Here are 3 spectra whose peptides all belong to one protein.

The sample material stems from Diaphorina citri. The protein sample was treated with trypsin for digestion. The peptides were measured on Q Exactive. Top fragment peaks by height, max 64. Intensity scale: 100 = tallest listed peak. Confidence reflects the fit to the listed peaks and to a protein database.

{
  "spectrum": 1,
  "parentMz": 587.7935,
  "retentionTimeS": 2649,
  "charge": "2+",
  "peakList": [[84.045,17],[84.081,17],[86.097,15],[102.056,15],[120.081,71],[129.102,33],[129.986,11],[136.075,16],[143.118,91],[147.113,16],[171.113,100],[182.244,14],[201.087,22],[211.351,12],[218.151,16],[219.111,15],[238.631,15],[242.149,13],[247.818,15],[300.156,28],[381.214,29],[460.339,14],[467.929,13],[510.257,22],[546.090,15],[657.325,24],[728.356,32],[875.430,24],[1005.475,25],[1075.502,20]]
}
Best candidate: VAEFAFEYAK - 0.99
Fragment annotation: {"84.05": "immonium E-H2O", "84.08": "immonium K-NH3", "102.06": "immonium E", "120.08": "immonium F", "129.10": "y1-H2O", "136.08": "immonium Y", "143.12": "a2", "147.11": "y1", "171.11": "b2", "201.09": "int AE", "218.15": "y2", "219.11": "int FA", "300.16": "b3", "381.21": "y3", "510.26": "y4", "657.33": "y5", "728.36": "y6", "875.43": "y7", "1075.50": "y9"}

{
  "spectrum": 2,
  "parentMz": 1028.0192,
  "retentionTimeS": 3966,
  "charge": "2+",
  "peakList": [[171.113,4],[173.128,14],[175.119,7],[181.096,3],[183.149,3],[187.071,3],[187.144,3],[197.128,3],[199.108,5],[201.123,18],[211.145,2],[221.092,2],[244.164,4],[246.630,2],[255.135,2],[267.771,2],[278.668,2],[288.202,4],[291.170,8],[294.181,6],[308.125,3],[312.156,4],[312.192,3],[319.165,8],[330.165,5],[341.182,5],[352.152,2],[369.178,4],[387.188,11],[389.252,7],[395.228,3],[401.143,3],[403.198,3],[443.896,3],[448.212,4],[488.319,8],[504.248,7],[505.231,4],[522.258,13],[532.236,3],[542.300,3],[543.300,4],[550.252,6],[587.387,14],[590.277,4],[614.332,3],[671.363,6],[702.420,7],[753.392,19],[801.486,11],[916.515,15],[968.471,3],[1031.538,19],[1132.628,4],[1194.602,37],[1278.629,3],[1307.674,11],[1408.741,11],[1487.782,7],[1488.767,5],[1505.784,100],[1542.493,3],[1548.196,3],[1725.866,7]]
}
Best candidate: SLEGYPTLYDDVDVVTIR - 0.99
Fragment annotation: {"171.11": "int PT-CO", "173.13": "a2", "175.12": "y1", "181.10": "int PT-H2O", "187.07": "int EG", "199.11": "int PT", "201.12": "b2", "221.09": "int GY", "288.20": "y2", "294.18": "int PTL-H2O", "312.16": "b3-H2O", "312.19": "int PTL", "330.17": "b3", "369.18": "b4-H2O", "387.19": "b4", "389.25": "y3", "488.32": "y4", "522.26": "a5", "532.24": "b5-H2O", "550.25": "b5", "587.39": "y5", "702.42": "y6", "753.39": "y13²⁺", "801.49": "y7", "916.52": "y8", "1031.54": "y9", "1194.60": "y10", "1307.67": "y11", "1408.74": "y12", "1487.78": "y13-H2O", "1488.77": "y13-NH3", "1505.78": "y13", "1725.87": "y15"}

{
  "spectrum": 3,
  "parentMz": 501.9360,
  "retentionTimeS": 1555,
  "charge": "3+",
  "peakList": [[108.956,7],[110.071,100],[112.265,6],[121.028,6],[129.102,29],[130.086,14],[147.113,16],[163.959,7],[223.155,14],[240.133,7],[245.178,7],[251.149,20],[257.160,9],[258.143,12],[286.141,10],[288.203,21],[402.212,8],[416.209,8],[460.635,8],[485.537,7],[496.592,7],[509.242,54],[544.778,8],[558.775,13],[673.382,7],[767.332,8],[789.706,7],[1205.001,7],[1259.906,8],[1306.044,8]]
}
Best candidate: HLDLNTHADVIQK - 0.99
Fragment annotation: {"110.07": "immonium H", "129.10": "y1-H2O", "130.09": "y1-NH3", "147.11": "y1", "223.16": "a2", "240.13": "b4²⁺", "251.15": "b2", "257.16": "y2-H2O", "258.14": "y2-NH3", "286.14": "int ADV", "416.21": "b7²⁺", "509.24": "b9²⁺", "558.78": "b10²⁺", "673.38": "y6"}

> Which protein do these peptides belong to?
Isocitrate dehydrogenase [NAD] subunit, mitochondrial (LOC103515694, A0A1S3DCF1).

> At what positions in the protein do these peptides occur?
SLEGYPTLYDDVDVVTIR (77-94), VAEFAFEYAK (127-136), HLDLNTHADVIQK (264-276).

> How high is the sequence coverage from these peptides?
The protein has 312 residues and they cover 41 of them (13%).